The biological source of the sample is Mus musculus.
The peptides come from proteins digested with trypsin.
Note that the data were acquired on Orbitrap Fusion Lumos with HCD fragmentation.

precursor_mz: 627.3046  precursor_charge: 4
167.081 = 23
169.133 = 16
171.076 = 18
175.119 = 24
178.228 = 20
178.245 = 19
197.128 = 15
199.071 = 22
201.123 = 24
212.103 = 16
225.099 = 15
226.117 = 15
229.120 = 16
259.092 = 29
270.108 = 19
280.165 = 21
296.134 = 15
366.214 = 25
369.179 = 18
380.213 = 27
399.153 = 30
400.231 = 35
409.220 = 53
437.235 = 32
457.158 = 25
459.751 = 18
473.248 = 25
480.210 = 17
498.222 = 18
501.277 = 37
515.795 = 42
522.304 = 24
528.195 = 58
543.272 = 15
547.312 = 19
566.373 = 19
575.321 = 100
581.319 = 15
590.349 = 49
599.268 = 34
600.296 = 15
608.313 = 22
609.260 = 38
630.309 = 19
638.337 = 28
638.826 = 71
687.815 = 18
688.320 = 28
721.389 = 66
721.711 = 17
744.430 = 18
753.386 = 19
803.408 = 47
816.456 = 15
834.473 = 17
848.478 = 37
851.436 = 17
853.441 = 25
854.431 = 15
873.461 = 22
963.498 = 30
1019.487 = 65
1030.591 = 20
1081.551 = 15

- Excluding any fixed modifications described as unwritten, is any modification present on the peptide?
  Yes. Modification(s): phosphorylation on S14.

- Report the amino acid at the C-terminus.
  Residue: arginine (R).

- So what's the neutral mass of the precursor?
  With 1.00728 as the proton mass, (m/z − 1.00728) × 4 = 2505.189 Da.

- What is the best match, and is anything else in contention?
  KGLEFPMTDLDMLS[+79.9663]PIHTPQR
Certainty: 99%

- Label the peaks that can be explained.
  y1 +R = 175.119, y3 +PQ = 400.231, y4 +T = 501.277, y5 +H = 638.337, y7 +PI = 848.478, y10^2 +MLS[+79.9663] = 630.309, y11^2 +D = 687.815, b5 = 575.321, b7 +PM = 803.408, b9 +TD = 1019.487, y9-98 = 1030.591, y9-98^2 = 515.795, y10-98^2 = 581.319, y11-98^2 = 638.826, y11^2 13C = 688.320

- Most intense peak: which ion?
  Peak at m/z 575.321, assigned b5: the first 5 residues (KGLEF), charge 1+.

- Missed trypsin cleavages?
  Yes, 1: after K1.